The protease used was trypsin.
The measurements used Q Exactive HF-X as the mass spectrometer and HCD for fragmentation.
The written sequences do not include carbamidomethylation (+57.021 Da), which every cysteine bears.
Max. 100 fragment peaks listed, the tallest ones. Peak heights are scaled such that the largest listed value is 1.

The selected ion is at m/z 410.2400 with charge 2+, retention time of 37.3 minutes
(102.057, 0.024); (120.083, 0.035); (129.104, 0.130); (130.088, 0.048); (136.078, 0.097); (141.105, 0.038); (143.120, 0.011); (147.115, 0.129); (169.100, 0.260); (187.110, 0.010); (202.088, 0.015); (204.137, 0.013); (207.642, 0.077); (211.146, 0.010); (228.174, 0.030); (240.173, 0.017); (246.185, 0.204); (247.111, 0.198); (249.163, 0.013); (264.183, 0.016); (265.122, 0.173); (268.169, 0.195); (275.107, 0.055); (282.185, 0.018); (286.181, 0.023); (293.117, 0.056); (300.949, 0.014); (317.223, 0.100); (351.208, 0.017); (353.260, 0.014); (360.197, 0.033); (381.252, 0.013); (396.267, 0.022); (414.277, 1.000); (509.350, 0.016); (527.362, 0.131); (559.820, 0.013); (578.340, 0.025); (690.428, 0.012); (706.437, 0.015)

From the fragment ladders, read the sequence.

The precursor m/z of 410.2400 at charge 2+ translates to a neutral mass of 818.465 Da.

y series, read from the C-terminus, beginning at water plus a proton (19.018):
y1 147.115: +128.097 = K
y2 246.185: +99.070 = V
y3 317.223: +71.038 = A
y4 414.277: +97.054 = P
y5 527.362: +113.085 = L/I
y6 690.428: +163.066 = Y
The gap from the last y ion to the whole peptide (MH+) is 129.04, which corresponds to E

The peptide EYIPAVK is the match, with a theoretical mass of 818.454 Da. The mass differences alone cannot distinguish L from I.

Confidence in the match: 0.99
Peak assignments:
- a1, 102.057
- y1-H2O, 129.104
- y1-NH3, 130.088
- immonium Y, 136.078
- internal PA-CO, 141.105
- y1, 147.115
- internal PA, 169.100
- y4 2+, 207.642
- internal IP, 211.146
- y2-H2O, 228.174
- y2, 246.185
- y5 2+, 264.183
- a2, 265.122
- internal PAV, 268.169
- b2-H2O, 275.107
- internal IPA, 282.185
- b2, 293.117
- y3, 317.223
- internal IPAV, 381.252
- y4-H2O, 396.267
- y4, 414.277
- y5, 527.362
- y6, 690.428